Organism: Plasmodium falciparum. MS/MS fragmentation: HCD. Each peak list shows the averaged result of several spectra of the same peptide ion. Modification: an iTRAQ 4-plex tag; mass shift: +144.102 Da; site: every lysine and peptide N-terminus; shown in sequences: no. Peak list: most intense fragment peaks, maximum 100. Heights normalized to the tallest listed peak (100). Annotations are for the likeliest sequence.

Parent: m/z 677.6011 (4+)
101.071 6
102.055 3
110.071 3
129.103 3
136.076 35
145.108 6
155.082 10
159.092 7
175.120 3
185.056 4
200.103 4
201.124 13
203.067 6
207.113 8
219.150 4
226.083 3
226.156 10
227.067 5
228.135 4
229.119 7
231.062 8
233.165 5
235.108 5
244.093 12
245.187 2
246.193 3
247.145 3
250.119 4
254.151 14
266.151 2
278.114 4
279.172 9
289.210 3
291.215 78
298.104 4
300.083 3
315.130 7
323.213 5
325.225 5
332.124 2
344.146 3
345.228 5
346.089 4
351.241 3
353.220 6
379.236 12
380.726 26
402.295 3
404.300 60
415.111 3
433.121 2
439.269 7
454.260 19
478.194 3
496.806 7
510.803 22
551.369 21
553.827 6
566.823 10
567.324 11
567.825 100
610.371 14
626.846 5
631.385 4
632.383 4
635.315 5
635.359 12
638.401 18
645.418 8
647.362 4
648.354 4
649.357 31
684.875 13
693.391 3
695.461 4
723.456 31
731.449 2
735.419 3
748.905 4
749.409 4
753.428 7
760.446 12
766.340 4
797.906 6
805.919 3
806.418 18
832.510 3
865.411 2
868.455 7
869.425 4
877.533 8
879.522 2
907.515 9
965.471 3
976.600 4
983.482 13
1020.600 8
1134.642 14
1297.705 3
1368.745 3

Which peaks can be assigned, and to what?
{"y1": 291.22, "y2": 404.30, "y3": 551.37, "y4": 638.40, "y5": 753.43, "y6": 868.46, "y7": 983.48, "b3": 645.42, "b3(2+)": 323.21, "b4": 760.45, "b4(2+)": 380.73, "b5": 907.52, "b5(2+)": 454.26, "b6": 1020.60, "b6(2+)": 510.80, "b7": 1134.64, "b7(2+)": 567.83, "b8": 1297.71, "b8(2+)": 649.36, "b9": 1368.75, "b9(2+)": 684.88, "b10(2+)": 748.91, "b11(2+)": 806.42, "y5-18": 735.42, "y7-18": 965.47, "b11-17(2+)": 797.91, "a5": 879.52, "int(DS-18)": 185.06, "int(AQ)": 200.10, "int(DI-28)": 201.12, "int(DS)": 203.07, "int(YA-28)": 207.11, "int(LN)": 228.14, "int(DI)": 229.12, "int(DD)": 231.06, "int(YA)": 235.11, "int(QD)": 244.09, "int(NY-28)": 250.12, "int(NY)": 278.11, "int(AQD)": 315.13, "int(DID)": 344.15, "int(DDD)": 346.09, "int(DDDS)": 433.12, "int(YAQD)": 478.19, "Imm-Q": 101.07, "Imm-Y": 136.08, "whole tag": 145.11, "b10(2+) M+1": 749.41}

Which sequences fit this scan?
1) LKDDFLNYAQDIDDDSFIK, 99%